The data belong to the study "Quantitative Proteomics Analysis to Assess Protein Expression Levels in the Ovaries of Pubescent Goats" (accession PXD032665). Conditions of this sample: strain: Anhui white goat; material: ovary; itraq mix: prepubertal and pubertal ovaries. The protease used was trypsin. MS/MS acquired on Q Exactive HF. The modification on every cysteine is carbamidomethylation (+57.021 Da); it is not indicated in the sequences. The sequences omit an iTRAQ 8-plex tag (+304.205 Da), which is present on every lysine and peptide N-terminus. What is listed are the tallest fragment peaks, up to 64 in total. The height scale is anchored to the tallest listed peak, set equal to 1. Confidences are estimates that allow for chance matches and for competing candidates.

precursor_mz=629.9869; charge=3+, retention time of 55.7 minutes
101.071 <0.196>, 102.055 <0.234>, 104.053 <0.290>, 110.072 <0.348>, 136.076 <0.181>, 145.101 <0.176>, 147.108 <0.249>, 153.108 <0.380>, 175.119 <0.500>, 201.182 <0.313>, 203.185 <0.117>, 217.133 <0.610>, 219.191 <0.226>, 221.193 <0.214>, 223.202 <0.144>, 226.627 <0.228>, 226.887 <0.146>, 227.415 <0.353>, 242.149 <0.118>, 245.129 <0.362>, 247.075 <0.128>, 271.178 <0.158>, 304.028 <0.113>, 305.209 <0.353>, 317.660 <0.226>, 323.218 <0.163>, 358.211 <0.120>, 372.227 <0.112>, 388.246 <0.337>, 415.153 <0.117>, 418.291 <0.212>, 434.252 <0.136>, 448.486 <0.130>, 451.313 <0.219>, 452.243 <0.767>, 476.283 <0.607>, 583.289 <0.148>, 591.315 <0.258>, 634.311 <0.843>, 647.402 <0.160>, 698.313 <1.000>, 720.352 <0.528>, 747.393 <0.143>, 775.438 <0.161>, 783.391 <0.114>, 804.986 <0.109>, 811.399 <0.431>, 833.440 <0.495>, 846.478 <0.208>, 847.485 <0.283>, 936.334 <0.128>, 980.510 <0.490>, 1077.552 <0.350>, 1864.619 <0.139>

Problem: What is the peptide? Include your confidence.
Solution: {"M[Oxidation]MDLPFLEDSTLR": 0.95}

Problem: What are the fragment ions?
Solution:
102.055: immonium E
104.053: immonium M
175.119: y1
217.133: int. PF-28
245.129: int. PF
247.075: int. MD
271.178: y2-17
358.211: int. LPF
372.227: y3-17
452.243: b1
476.283: y4
583.289: b2
591.315: y5
698.313: b3
720.352: y6
811.399: b4
833.440: y7
980.510: y8
1077.552: y9

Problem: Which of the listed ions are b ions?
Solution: b1, b2, b3 and b4.

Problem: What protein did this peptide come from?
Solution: 1-phosphatidylinositol 4,5-bisphosphate phosphodiesterase gamma (PLCG1, A0A452FZB7), residues 227 to 239.